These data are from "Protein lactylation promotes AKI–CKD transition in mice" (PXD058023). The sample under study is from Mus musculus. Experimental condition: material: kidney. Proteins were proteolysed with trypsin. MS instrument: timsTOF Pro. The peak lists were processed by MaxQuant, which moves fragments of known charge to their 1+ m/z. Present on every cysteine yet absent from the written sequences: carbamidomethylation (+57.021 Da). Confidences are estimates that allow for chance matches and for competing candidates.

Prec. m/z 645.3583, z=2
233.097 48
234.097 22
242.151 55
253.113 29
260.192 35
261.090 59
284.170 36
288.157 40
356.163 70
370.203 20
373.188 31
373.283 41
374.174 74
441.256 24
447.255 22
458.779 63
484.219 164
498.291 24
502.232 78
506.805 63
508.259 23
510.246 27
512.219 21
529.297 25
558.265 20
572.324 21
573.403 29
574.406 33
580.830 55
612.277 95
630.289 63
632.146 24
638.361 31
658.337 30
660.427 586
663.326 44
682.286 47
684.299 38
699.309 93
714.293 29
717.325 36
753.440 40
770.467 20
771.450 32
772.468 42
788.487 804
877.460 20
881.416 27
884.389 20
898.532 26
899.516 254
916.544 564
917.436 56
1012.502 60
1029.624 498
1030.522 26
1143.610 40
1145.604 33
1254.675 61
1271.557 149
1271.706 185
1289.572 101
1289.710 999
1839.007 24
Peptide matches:
#1 EMLQQSK[+72.0211]ILK [probable]
Modified residues: lactylation on K7; Formula: C56H100N14O18S; Calculated mass: 1288.7061 Da; Intensity explained: 81%; Backbone bonds with an ion: 9 of 9; Order taken from the database: none
Peak assignments: 233.097 a_2; 242.151 LQ internal; 260.192 y_2; 261.090 b_2; 288.157 SK[+72.0211] internal; 356.163 b_3-H2O; 373.188 MLQ internal; 373.283 y_3; 374.174 b_3; 458.779 y_7(2+); 484.219 b_4-H2O; 502.232 b_4; 506.805 y_8-NH3(2+); 529.297 QSK[+72.0211]I internal; 572.324 y_9-NH3(2+); 573.403 y_4; 580.830 y_9(2+); 612.277 b_5-H2O; 630.289 b_5; 660.427 y_5; 699.309 b_6-H2O; 717.325 b_6; 770.467 y_6-H2O; 771.450 y_6-NH3; 788.487 y_6; 898.532 y_7-H2O; 899.516 y_7-NH3; 916.544 y_7; 917.436 b_7; 1012.502 b_8-H2O; 1029.624 y_8; 1030.522 b_8; 1143.610 b_9; 1289.710 prec